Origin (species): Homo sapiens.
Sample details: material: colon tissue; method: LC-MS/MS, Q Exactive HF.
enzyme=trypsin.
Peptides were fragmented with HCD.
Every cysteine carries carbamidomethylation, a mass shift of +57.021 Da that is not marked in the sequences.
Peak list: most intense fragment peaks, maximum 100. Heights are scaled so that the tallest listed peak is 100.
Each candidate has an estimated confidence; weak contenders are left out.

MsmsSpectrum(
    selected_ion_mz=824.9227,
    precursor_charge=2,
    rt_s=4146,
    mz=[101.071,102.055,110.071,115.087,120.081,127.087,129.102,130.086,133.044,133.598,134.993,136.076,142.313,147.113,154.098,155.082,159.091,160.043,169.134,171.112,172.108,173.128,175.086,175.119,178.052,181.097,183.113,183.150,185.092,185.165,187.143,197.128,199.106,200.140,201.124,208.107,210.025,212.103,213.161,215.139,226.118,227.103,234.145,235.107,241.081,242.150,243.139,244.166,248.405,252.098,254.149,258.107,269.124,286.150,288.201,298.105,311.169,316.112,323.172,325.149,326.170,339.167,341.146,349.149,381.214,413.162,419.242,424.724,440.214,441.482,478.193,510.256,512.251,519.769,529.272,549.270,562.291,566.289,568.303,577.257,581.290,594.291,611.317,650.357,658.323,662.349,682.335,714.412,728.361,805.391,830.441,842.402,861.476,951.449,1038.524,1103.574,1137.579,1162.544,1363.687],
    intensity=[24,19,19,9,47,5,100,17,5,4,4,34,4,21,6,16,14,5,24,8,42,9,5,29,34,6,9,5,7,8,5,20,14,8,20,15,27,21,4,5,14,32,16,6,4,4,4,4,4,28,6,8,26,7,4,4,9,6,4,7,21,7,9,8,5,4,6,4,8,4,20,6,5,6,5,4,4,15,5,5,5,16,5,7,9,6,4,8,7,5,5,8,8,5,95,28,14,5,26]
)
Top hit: (+43.01)-KNPEVPVNFAEFSK (high)
Modifications: carbamylation on the N-terminus; Molecular formula: C75H113N19O23; Share of listed intensity explained: 42%; Bonds covered: 10 of 13; Protein: High mobility group protein B3 (HMGB3, O15347); Residues: 30-43; Neutral mass: 1647.831 Da
Explained peaks:
y1-H2O	129.102
y9	1038.524
F immonium	120.081
b1	172.108
y12	1363.687
b2-NH3	269.124
int(PEV)	326.170
y1	147.113
E immonium	102.055
y1-NH3	130.086
b5-NH3	594.291
y2	234.145
int(PVN)	311.169
int(PVNFAE)	658.323
int(NPE)	341.146
y7	842.402
int(NPEV)	440.214
b2	286.150
y6	728.361
y4	510.256
y9²⁺	519.769
y5	581.290
y3	381.214
int(PVNFA)	529.272
b5	611.317